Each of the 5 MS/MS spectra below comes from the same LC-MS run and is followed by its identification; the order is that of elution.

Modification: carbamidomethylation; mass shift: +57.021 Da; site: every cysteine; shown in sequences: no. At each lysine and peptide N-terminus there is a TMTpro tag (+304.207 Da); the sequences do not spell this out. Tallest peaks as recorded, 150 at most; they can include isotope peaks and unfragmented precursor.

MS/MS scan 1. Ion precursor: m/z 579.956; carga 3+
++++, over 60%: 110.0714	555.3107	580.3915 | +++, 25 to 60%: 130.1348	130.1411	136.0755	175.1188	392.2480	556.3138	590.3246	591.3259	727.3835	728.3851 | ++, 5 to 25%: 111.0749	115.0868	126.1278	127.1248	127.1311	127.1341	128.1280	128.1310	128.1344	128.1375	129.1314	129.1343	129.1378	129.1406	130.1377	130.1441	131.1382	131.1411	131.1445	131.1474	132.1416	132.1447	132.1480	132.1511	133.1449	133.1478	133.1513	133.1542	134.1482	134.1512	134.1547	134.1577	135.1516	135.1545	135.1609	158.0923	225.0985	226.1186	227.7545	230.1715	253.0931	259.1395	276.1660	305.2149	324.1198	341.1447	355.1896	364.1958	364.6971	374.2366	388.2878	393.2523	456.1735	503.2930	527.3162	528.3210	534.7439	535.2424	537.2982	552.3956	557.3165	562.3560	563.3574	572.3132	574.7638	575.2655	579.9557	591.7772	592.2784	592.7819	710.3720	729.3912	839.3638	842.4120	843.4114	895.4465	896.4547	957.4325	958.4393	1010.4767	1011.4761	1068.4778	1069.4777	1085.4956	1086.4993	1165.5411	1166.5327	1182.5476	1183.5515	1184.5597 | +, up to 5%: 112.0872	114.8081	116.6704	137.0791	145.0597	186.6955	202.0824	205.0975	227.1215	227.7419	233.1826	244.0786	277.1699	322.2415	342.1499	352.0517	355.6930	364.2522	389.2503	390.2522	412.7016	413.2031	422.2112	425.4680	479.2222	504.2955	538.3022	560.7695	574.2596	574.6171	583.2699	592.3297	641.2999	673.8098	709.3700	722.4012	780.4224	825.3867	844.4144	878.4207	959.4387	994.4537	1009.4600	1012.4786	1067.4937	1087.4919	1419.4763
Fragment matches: 110.0714: immonium H; 111.0749: immonium H iso1; 112.0872: immonium R-NH3; 126.1278: tag reporter; 127.1248: tag reporter; 127.1311: tag reporter; 127.1341: tag reporter; 128.1280: tag reporter; 128.1310: tag reporter; 128.1344: tag reporter; 128.1375: tag reporter; 129.1314: tag reporter; 129.1343: tag reporter; 129.1378: tag reporter; 129.1406: tag reporter; 130.1348: tag reporter; 130.1377: tag reporter; 130.1411: tag reporter; 130.1441: tag reporter; 131.1382: tag reporter; 131.1411: tag reporter; 131.1445: tag reporter; 131.1474: tag reporter; 132.1416: tag reporter; 132.1447: tag reporter; 132.1480: tag reporter; 132.1511: tag reporter; 133.1449: tag reporter; 133.1478: tag reporter; 133.1513: tag reporter; 133.1542: tag reporter; 134.1482: tag reporter; 134.1512: tag reporter; 134.1547: tag reporter; 134.1577: tag reporter; 135.1516: tag reporter; 135.1545: tag reporter; 135.1609: tag reporter; 136.0755: immonium Y; 137.0791: immonium Y iso1; 158.0923: y1-NH3; 175.1188: y1; 202.0824: SN internal; 225.0985: HS internal; 226.1186: PQ internal; 253.0931: DH internal; 259.1395: y2-NH3; 276.1660: y2; 277.1699: y2 iso1; 305.2149: tag ion; 341.1447: PQD internal; 342.1499: PQD internal iso1; 355.1896: y6-H2O++; 355.6930: y6-H2O++ iso1; 364.1958: y6++; 364.2522: a1; 364.6971: y6++ iso1; 389.2503: y3; 392.2480: b1; 393.2523: b1 iso1; 412.7016: y7-H2O++; 413.2031: y7-H2O++ iso1; 456.1735: PQDD internal; 479.2222: y8++; 503.2930: y4; 504.2955: y4 iso1; 527.3162: a2; 528.3210: a2 iso1; 534.7439: y9-NH3++; 535.2424: y9-NH3++ iso1; 537.2982: b2-H2O; 538.3022: b2-H2O iso1; 555.3107: b2; 556.3138: b2 iso1; 557.3165: b2 iso2; 572.3132: y5-H2O; 583.2699: y10-NH3++; 590.3246: y5; 591.3259: y5 iso1; 591.7772: y10++; 592.2784: y10++ iso1; 592.3297: y5 iso2; 592.7819: y10++ iso2; 709.3700: y6-H2O; 710.3720: y6-H2O iso1; 727.3835: y6; 728.3851: y6 iso1; 729.3912: y6 iso2; 780.4224: b4; 825.3867: y7-NH3; 842.4120: y7; 843.4114: y7 iso1; 844.4144: y7 iso2; 878.4207: b5-NH3; 895.4465: b5; 896.4547: b5 iso1; 957.4325: y8; 958.4393: y8 iso1; 959.4387: y8 iso2; 1010.4767: b6; 1011.4761: b6 iso1; 1012.4786: b6 iso2; 1067.4937: y9-H2O; 1068.4778: y9-NH3; 1069.4777: y9-NH3 iso1; 1085.4956: y9; 1086.4993: y9 iso1; 1182.5476: y10; 1183.5515: y10 iso1; 1184.5597: y10 iso2
Sequence: SYPQDDHSNLTR isolated at M+1 - firm, 99%
Calculated mass: 1735.8450 Da
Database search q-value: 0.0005
From protein: Phenylalanine--tRNA ligase, mitochondrial (FARS2, O95363)
Residues: 57-68
Order not fixed by the main ion series: none

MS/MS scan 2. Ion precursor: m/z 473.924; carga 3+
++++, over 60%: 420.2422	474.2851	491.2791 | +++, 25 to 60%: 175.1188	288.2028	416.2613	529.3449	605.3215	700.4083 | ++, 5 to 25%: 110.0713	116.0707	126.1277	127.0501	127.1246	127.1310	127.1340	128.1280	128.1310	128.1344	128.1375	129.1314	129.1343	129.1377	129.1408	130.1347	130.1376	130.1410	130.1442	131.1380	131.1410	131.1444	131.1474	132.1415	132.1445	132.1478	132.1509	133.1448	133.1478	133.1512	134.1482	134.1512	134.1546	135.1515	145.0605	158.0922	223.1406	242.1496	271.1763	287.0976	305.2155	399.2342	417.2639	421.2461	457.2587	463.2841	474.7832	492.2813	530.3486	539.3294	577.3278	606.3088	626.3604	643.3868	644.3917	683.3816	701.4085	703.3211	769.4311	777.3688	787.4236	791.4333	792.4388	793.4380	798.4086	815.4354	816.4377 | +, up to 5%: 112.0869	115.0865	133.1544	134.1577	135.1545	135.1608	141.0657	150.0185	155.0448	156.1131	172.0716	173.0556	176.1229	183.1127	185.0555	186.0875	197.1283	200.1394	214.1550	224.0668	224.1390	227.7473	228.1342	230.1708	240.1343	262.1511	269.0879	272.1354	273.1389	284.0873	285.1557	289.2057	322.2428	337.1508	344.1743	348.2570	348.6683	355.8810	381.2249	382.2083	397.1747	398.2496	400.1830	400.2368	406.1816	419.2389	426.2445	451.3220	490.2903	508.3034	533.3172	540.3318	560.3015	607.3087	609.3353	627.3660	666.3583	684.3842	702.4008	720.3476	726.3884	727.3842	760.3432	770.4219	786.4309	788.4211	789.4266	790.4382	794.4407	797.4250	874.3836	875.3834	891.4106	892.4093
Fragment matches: 112.0869: immonium R-NH3; 126.1277: tag reporter; 127.1246: tag reporter; 127.1310: tag reporter; 127.1340: tag reporter; 128.1280: tag reporter; 128.1310: tag reporter; 128.1344: tag reporter; 128.1375: tag reporter; 129.1314: tag reporter; 129.1343: tag reporter; 129.1377: tag reporter; 129.1408: tag reporter; 130.1347: tag reporter; 130.1376: tag reporter; 130.1410: tag reporter; 130.1442: tag reporter; 131.1380: tag reporter; 131.1410: tag reporter; 131.1444: tag reporter; 131.1474: tag reporter; 132.1415: tag reporter; 132.1445: tag reporter; 132.1478: tag reporter; 132.1509: tag reporter; 133.1448: tag reporter; 133.1478: tag reporter; 133.1512: tag reporter; 133.1544: tag reporter; 134.1482: tag reporter; 134.1512: tag reporter; 134.1546: tag reporter; 134.1577: tag reporter; 135.1515: tag reporter; 135.1545: tag reporter; 135.1608: tag reporter; 145.0605: N[Deamidated]G-CO internal; 158.0922: y1-NH3; 172.0716: GN internal; 173.0556: N[Deamidated]G internal; 175.1188: y1; 176.1229: y1 iso1; 186.0875: AN internal; 200.1394: NL-CO internal; 214.1550: LQ-CO internal; 228.1342: NL internal; 242.1496: LQ internal; 271.1763: y2-NH3; 285.1557: GNL internal; 287.0976: NN[Deamidated]G internal; 288.2028: y2; 289.2057: y2 iso1; 305.2155: tag ion; 398.2496: y3-H2O; 399.2342: y3-NH3; 400.1830: N[Deamidated]GNL internal; 400.2368: y3-NH3 iso1; 416.2613: y3; 417.2639: y3 iso1; 420.2422: b1; 421.2461: b1 iso1; 463.2841: a2; 491.2791: b2; 492.2813: b2 iso1; 529.3449: y4; 530.3486: y4 iso1; 577.3278: a3; 605.3215: b3; 626.3604: y5-NH3; 627.3660: y5-NH3 iso1; 643.3868: y5; 644.3917: y5 iso1; 683.3816: y6-NH3; 684.3842: y6-NH3 iso1; 700.4083: y6; 701.4085: y6 iso1; 703.3211: b4-NH3; 720.3476: b4; 760.3432: b5-NH3; 777.3688: b5; 798.4086: y7-NH3; 815.4354: y7; 816.4377: y7 iso1; 874.3836: b6-NH3; 875.3834: b6-NH3 iso1; 891.4106: b6; 892.4093: b6 iso1
Sequence: DANN[Deamidated]GNLQLR - firm, 99%
Calculated mass: 1418.7438 Da
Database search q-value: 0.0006
From protein: Lupus La protein (SSB, P05455)
Residues: 288-297
Order not fixed by the main ion series: none

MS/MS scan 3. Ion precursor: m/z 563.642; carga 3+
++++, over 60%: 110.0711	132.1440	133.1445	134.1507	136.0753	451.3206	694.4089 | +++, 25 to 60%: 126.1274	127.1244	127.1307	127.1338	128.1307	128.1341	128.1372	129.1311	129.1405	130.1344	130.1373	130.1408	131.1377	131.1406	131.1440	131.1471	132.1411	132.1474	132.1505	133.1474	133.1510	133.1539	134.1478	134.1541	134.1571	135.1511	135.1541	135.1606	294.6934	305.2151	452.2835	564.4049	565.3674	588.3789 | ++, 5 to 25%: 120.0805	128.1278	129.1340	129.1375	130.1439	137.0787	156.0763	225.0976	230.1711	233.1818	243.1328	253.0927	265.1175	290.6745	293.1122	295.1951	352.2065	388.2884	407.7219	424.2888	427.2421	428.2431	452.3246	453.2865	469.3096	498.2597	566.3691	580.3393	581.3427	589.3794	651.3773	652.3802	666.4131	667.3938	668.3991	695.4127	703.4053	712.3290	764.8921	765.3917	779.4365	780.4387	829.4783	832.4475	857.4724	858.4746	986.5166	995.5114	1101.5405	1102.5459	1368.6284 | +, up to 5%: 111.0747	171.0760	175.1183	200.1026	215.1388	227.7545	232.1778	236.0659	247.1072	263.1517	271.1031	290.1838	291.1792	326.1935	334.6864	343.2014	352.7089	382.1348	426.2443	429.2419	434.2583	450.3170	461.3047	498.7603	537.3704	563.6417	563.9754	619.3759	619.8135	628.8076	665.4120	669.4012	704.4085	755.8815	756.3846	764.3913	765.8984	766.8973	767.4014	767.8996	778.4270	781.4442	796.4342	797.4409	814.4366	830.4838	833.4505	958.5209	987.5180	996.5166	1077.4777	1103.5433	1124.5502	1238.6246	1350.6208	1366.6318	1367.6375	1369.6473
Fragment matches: 110.0711: immonium H; 111.0747: immonium H iso1; 120.0805: immonium F; 126.1274: tag reporter; 127.1244: tag reporter; 127.1307: tag reporter; 127.1338: tag reporter; 128.1278: tag reporter; 128.1307: tag reporter; 128.1341: tag reporter; 128.1372: tag reporter; 129.1311: tag reporter; 129.1340: tag reporter; 129.1375: tag reporter; 129.1405: tag reporter; 130.1344: tag reporter; 130.1373: tag reporter; 130.1408: tag reporter; 130.1439: tag reporter; 131.1377: tag reporter; 131.1406: tag reporter; 131.1440: tag reporter; 131.1471: tag reporter; 132.1411: tag reporter; 132.1440: tag reporter; 132.1474: tag reporter; 132.1505: tag reporter; 133.1445: tag reporter; 133.1474: tag reporter; 133.1510: tag reporter; 133.1539: tag reporter; 134.1478: tag reporter; 134.1507: tag reporter; 134.1541: tag reporter; 134.1571: tag reporter; 135.1511: tag reporter; 135.1541: tag reporter; 135.1606: tag reporter; 136.0753: immonium Y; 137.0787: immonium Y iso1; 215.1388: LE-CO internal; 225.0976: DH-CO internal; 243.1328: LE internal; 253.0927: DH internal; 265.1175: EY-CO internal; 293.1122: EY internal; 294.6934: y2++; 295.1951: y2++ iso1; 305.2151: tag ion; 343.2014: y3-H2O++; 352.2065: y3++; 352.7089: y3++ iso1; 382.1348: EDH internal; 407.7219: y4-H2O++; 424.2888: a1; 451.3206: y1; 452.2835: b1; 452.3246: y1 iso1; 453.2865: b1 iso1; 498.2597: y5++; 498.7603: y5++ iso1; 537.3704: a2; 563.6417: precursor+++; 563.9754: precursor+++ iso1; 565.3674: b2; 566.3691: b2 iso1; 588.3789: y2; 589.3794: y2 iso1; 666.4131: a3; 694.4089: b3; 695.4127: b3 iso1; 703.4053: y3; 704.4085: y3 iso1; 814.4366: y4-H2O; 829.4783: a4; 830.4838: a4 iso1; 832.4475: y4; 833.4505: y4 iso1; 857.4724: b4; 858.4746: b4 iso1; 958.5209: a5; 986.5166: b5; 987.5180: b5 iso1; 995.5114: y5; 996.5166: y5 iso1; 1101.5405: b6; 1102.5459: b6 iso1; 1103.5433: b6 iso2; 1124.5502: y6
Sequence: FLEYEDHK - firm, 99%
Calculated mass: 1687.9067 Da
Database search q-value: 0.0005
Order not fixed by the main ion series: none

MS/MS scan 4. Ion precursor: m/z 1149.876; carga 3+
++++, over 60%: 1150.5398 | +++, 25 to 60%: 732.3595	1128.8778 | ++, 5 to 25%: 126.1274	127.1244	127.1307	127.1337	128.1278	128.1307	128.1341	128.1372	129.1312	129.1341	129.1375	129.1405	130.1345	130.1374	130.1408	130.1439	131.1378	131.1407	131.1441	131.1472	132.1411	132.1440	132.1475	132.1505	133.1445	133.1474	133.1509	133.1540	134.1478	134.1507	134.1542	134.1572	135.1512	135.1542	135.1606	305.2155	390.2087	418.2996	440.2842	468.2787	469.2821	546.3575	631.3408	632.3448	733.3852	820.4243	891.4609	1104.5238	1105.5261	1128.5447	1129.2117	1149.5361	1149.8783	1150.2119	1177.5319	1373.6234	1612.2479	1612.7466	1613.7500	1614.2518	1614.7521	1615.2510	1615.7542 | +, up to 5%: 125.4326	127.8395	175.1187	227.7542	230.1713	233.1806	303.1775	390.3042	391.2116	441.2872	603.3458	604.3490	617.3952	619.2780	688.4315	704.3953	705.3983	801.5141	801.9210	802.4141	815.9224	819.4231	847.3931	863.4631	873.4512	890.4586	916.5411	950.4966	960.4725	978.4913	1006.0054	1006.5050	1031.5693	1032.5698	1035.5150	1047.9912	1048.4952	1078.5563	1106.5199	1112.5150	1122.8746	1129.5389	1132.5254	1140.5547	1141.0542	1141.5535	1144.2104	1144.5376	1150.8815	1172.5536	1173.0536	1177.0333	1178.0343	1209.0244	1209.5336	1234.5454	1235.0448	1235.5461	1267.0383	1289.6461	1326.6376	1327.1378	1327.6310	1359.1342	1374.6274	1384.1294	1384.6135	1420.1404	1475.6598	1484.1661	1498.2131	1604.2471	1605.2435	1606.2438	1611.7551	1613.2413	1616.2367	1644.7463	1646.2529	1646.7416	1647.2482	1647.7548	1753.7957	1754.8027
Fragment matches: 126.1274: tag reporter; 127.1244: tag reporter; 127.1307: tag reporter; 127.1337: tag reporter; 128.1278: tag reporter; 128.1307: tag reporter; 128.1341: tag reporter; 128.1372: tag reporter; 129.1312: tag reporter; 129.1341: tag reporter; 129.1375: tag reporter; 129.1405: tag reporter; 130.1345: tag reporter; 130.1374: tag reporter; 130.1408: tag reporter; 130.1439: tag reporter; 131.1378: tag reporter; 131.1407: tag reporter; 131.1441: tag reporter; 131.1472: tag reporter; 132.1411: tag reporter; 132.1440: tag reporter; 132.1475: tag reporter; 132.1505: tag reporter; 133.1445: tag reporter; 133.1474: tag reporter; 133.1509: tag reporter; 133.1540: tag reporter; 134.1478: tag reporter; 134.1507: tag reporter; 134.1542: tag reporter; 134.1572: tag reporter; 135.1512: tag reporter; 135.1542: tag reporter; 135.1606: tag reporter; 175.1187: y1; 303.1775: y3; 305.2155: tag ion; 390.2087: y4; 390.3042: a1; 391.2116: y4 iso1; 418.2996: b1; 546.3575: b2; 617.3952: b3; 619.2780: y7; 688.4315: b4; 732.3595: y8; 801.5141: b5; 815.9224: b13++; 847.3931: y9; 891.4609: b15-NH3++; 916.5411: b6; 960.4725: y10; 1031.5693: b7; 1032.5698: b7 iso1; 1104.5238: y12; 1105.5261: y12 iso1; 1106.5199: y12 iso2; 1128.5447: precursor-CH4SO+++; 1128.8778: precursor-CH4SO+++ iso1; 1129.2117: precursor-CH4SO+++ iso2; 1129.5389: precursor-CH4SO+++ iso3; 1144.2104: precursor-NH3+++; 1144.5376: precursor-NH3+++ iso1; 1149.8783: precursor+++; 1150.2119: precursor+++ iso1; 1172.5536: b20++; 1173.0536: b20++ iso1; 1177.0333: y25-CH4SO++; 1177.5319: y25-CH4SO++ iso1; 1178.0343: y25-CH4SO++ iso2; 1209.0244: y25++; 1209.5336: y25++ iso1; 1289.6461: b9; 1373.6234: y15; 1374.6274: y15 iso1; 1753.7957: y19-CH4SO; 1754.8027: y19-CH4SO iso1
Sequence: LQAALDDEEAGGRPAM[Oxidation]EPGN[Deamidated]GSLDLGGDSAGR - good, 95%
Calculated mass: 3446.6181 Da
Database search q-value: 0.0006
From protein: Heterogeneous nuclear ribonucleoprotein U (HNRNPU, Q00839)
Residues: 38-69
Order not fixed by the main ion series: A10-R13, P14-E17, P18-N20, G21-S22, G26-D28, A30-G31

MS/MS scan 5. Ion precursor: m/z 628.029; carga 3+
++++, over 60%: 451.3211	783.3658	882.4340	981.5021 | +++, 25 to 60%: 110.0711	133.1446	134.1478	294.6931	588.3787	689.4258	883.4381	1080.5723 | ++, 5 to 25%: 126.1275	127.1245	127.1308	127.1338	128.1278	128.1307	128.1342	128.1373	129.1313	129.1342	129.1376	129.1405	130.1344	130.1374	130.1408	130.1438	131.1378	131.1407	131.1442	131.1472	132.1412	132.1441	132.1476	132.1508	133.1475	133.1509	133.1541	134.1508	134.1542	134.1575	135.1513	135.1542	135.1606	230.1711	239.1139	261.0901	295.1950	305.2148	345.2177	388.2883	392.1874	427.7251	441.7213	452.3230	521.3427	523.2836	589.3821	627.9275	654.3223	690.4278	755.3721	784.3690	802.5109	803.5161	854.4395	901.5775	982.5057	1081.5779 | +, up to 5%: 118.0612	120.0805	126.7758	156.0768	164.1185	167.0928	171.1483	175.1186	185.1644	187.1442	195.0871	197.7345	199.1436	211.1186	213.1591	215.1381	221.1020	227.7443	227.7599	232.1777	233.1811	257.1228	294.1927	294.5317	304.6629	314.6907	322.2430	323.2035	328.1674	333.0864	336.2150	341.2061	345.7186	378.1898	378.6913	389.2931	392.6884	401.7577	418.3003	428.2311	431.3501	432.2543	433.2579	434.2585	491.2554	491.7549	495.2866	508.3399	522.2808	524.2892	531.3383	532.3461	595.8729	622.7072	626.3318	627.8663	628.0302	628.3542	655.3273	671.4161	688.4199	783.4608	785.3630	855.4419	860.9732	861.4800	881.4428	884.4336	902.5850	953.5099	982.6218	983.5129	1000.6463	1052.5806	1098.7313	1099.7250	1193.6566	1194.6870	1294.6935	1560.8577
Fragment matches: 110.0711: immonium H; 126.1275: tag reporter; 127.1245: tag reporter; 127.1308: tag reporter; 127.1338: tag reporter; 128.1278: tag reporter; 128.1307: tag reporter; 128.1342: tag reporter; 128.1373: tag reporter; 129.1313: tag reporter; 129.1342: tag reporter; 129.1376: tag reporter; 129.1405: tag reporter; 130.1344: tag reporter; 130.1374: tag reporter; 130.1408: tag reporter; 130.1438: tag reporter; 131.1378: tag reporter; 131.1407: tag reporter; 131.1442: tag reporter; 131.1472: tag reporter; 132.1412: tag reporter; 132.1441: tag reporter; 132.1476: tag reporter; 132.1508: tag reporter; 133.1446: tag reporter; 133.1475: tag reporter; 133.1509: tag reporter; 133.1541: tag reporter; 134.1478: tag reporter; 134.1508: tag reporter; 134.1542: tag reporter; 134.1575: tag reporter; 135.1513: tag reporter; 135.1542: tag reporter; 135.1606: tag reporter; 171.1483: VV-CO internal; 185.1644: VI-CO internal; 187.1442: IT-CO internal; 199.1436: VV internal; 211.1186: TH-CO internal; 213.1591: VI internal; 215.1381: IT internal; 221.1020: TH-H2O internal; 239.1139: TH internal; 261.0901: ME internal; 294.6931: y2++; 295.1950: y2++ iso1; 305.2148: tag ion; 336.2150: y3-H2O++; 345.2177: y3++; 345.7186: y3++ iso1; 401.7577: y4++; 451.3211: y1; 452.3230: y1 iso1; 495.2866: a1; 523.2836: b1; 524.2892: b1 iso1; 588.3787: y2; 589.3821: y2 iso1; 626.3318: a2; 628.0302: precursor+++; 654.3223: b2; 655.3273: b2 iso1; 671.4161: y3-H2O; 689.4258: y3; 690.4278: y3 iso1; 755.3721: a3; 783.3658: b3; 784.3690: b3 iso1; 802.5109: y4; 803.5161: y4 iso1; 854.4395: a4; 855.4419: a4 iso1; 882.4340: b4; 883.4381: b4 iso1; 884.4336: b4 iso2; 901.5775: y5; 902.5850: y5 iso1; 953.5099: a5; 981.5021: b5; 982.5057: b5 iso1; 983.5129: b5 iso2; 1000.6463: y6; 1052.5806: a6; 1080.5723: b6; 1081.5779: b6 iso1; 1099.7250: y7; 1193.6566: b7; 1294.6935: b8
Sequence: W[Dioxidation]MEVVVITHK - good, 90%
Calculated mass: 1881.0679 Da
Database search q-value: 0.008
From protein: Transformation/transcription domain-associated protein (TRRAP, Q9Y4A5)
Residues: 1474-1483
Order not fixed by the main ion series: none

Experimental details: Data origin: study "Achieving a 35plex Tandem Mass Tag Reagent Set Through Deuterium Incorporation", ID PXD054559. Source species: Homo sapiens. The sample: material: cells. Peptides were produced with trypsin as the protease. Fragmentation was carried out by HCD.